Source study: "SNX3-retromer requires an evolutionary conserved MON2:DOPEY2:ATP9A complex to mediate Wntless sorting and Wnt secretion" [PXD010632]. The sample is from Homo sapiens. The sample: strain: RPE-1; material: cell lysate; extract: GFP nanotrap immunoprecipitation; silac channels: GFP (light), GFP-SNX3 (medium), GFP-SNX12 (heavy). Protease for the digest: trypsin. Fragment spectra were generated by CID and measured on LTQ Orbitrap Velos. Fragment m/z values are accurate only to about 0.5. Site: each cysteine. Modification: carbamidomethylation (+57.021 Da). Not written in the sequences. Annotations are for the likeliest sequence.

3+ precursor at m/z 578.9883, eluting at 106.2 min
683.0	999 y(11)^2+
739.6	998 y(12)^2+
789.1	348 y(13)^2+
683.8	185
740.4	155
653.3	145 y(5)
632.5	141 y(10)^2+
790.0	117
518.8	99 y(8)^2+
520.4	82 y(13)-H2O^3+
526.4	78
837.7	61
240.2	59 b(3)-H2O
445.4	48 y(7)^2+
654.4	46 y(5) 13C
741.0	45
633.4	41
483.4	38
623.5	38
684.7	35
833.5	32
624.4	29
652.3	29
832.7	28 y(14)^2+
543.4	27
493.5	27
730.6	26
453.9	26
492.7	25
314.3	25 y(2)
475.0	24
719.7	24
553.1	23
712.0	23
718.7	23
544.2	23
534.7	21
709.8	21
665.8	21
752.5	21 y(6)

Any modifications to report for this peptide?
Yes. Mods: a heavy SILAC label on R15.

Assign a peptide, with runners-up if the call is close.
* ASVITQVFHVPLEER(+10.01)	99%

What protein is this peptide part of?
Vigilin (HDLBP, Q00341), residues 73 to 87.

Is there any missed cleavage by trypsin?
There are none.

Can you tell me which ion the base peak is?
m/z 683.0, ion y(11)^2+, the last 11 residues (TQVFHVPLEER), charge 2+.